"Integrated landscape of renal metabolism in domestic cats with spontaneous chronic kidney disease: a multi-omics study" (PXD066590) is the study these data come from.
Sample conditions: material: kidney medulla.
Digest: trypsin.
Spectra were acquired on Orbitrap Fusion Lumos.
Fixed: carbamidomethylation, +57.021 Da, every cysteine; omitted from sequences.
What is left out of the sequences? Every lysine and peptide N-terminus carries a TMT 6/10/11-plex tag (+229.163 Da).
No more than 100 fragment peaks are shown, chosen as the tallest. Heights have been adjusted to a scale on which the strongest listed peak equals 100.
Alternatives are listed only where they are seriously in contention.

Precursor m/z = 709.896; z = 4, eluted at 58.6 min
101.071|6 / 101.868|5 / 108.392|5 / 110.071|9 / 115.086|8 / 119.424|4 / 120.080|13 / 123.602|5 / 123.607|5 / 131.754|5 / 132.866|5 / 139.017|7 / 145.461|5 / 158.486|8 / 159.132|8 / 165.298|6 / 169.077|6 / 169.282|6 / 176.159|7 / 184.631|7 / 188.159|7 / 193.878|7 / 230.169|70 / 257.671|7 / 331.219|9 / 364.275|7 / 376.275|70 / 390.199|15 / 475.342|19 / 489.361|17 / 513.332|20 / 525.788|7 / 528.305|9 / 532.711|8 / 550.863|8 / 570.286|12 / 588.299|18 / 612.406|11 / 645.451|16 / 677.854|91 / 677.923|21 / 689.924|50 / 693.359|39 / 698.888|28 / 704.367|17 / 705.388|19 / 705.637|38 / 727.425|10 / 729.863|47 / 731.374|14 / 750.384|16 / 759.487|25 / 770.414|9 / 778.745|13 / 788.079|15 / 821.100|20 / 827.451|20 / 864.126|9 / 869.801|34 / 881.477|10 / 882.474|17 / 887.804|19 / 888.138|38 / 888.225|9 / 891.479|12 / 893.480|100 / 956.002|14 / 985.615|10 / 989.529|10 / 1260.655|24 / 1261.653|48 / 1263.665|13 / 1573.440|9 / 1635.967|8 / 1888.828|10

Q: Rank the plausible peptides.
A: {"TTQRPLEQCDFKDNGLVK": "very strong, 99%"}

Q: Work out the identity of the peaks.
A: 376.275 is y1, 475.342 is y2, 645.451 is y4, 759.487 is y5, 689.924 is y8(2+), 827.451 is y10(2+), 891.479 is y11(2+), 956.002 is y12(2+), 331.219 is b1, 528.305 is b7(2+), 729.863 is b10(2+), 693.359 is b13(3+), 731.374 is b14(3+), 750.384 is b15(3+), 788.079 is b16(3+), 821.100 is b17(3+), 882.474 is y11-18(2+), 705.388 is precursor-18(4+), 705.637 is precursor-17(4+), 101.071 is immonium Q, 120.080 is immonium F, 230.169 is whole tag

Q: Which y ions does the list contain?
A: y1, y2, y4, y5, y8, y10, y11 and y12.

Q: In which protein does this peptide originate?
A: Cathelicidin antimicrobial peptide C-terminal domain-containing protein (CAMP, A0ABI8AQL2), residues 121 to 138.

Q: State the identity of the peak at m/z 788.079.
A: At m/z 788.079 the ion is b16(3+), which denotes the first 16 residues (TTQRPLEQCDFKDNGL), charge 3+.